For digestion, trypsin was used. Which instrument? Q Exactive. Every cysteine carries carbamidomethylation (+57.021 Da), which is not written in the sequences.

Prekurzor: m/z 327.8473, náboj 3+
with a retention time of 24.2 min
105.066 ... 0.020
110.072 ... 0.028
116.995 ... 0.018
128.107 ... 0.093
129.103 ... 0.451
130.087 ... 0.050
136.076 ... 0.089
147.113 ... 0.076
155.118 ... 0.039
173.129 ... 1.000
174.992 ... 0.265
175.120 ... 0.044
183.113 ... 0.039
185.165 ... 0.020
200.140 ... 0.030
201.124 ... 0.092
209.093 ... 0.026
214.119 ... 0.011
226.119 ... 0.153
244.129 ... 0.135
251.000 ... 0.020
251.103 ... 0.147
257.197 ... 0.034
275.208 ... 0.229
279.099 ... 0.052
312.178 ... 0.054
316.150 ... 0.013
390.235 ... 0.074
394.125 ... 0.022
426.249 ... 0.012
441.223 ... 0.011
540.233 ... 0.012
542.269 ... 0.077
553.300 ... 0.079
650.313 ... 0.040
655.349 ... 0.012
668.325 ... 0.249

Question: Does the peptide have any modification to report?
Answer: No.

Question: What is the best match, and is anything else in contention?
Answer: {"LSIDYDKK": "high"}

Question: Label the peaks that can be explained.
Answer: y1-H2O = 129.103 | y1-NH3 = 130.087 | Y immonium = 136.076 | y1 = 147.113 | a2 = 173.129 | b2-H2O = 183.113 | b2 = 201.124 | internal DK = 244.129 | internal DY-CO = 251.103 | y2-H2O = 257.197 | y2 = 275.208 | internal DY = 279.099 | internal SID = 316.150 | y3 = 390.235 | internal DYD = 394.125 | y4 = 553.300 | y5-H2O = 650.313 | y5 = 668.325

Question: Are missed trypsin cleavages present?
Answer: 1: after K7.

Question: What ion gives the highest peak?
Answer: Peak m/z 173.129 -> a2: the first 2 residues (LS), charge 1+, minus CO.